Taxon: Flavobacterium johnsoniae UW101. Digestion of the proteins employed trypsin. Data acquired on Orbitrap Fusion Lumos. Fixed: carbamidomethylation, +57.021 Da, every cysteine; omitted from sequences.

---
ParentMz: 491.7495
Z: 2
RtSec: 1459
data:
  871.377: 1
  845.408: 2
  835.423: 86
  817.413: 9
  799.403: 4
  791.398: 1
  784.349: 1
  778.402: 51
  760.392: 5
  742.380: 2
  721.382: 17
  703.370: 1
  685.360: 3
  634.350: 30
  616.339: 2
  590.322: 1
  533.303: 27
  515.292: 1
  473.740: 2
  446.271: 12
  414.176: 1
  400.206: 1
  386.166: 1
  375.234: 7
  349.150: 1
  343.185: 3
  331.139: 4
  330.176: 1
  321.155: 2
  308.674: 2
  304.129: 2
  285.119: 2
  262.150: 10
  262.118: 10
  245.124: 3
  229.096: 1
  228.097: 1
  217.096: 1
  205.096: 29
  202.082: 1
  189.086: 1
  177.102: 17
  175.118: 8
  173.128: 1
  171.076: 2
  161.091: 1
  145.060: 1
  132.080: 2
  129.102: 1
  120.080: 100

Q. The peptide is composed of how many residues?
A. Residue count: 10.

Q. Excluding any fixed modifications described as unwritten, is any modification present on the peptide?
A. Modifications to report: none.

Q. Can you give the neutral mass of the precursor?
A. 981.484 Da, which is the difference m/z − 1.00728 multiplied by 2.

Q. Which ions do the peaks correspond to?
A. 120.080 is F immonium, 145.060 is int. GS, 161.091 is int. ST-CO, 171.076 is int. ST-H2O, 175.118 is y(1), 177.102 is a(2), 189.086 is int. ST, 202.082 is int. GGS, 205.096 is b(2), 245.124 is y(2)-NH3, 262.118 is b(3), 262.150 is y(2), 308.674 is y(6)-H2O²⁺, 321.155 is a(4), 331.139 is b(4)-H2O, 349.150 is b(4), 375.234 is y(3), 446.271 is y(4), 515.292 is y(5)-H2O, 533.303 is y(5), 616.339 is y(6)-H2O, 634.350 is y(6), 703.370 is y(7)-H2O, 721.382 is y(7), 760.392 is y(8)-H2O, 778.402 is y(8), 817.413 is y(9)-H2O, 835.423 is y(9)

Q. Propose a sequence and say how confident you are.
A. FGGSTSAISR
Match probability: 0.99

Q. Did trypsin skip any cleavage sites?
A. The peptide contains none.